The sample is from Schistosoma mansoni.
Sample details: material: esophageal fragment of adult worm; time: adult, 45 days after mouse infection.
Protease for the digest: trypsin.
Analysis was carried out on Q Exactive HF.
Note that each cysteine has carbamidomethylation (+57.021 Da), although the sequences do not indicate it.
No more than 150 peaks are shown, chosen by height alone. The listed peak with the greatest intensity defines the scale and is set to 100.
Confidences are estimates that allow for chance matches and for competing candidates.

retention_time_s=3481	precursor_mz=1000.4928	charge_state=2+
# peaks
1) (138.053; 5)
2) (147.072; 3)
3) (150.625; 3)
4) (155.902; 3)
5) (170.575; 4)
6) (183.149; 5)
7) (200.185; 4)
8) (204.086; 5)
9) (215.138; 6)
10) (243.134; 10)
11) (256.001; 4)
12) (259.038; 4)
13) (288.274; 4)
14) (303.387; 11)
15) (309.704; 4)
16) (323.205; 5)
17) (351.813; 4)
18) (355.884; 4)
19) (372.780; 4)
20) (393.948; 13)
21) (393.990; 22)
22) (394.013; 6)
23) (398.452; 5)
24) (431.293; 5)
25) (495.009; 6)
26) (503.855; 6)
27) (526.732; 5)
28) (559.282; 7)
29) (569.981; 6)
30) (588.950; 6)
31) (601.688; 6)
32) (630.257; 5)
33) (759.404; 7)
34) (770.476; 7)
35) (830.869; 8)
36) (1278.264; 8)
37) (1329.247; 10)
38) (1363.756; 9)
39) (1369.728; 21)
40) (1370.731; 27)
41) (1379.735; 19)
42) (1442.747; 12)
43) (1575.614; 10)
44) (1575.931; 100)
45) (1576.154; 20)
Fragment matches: 1442.747 is y14 | 243.134 is b2 | 559.282 is y5 | 759.404 is y7 | 215.138 is a2
Putative peptide: IEMSPPPGSVM[Oxidation]VSLPGETR
Chance of being right: 60%
Measured neutral mass: 1998.971 Da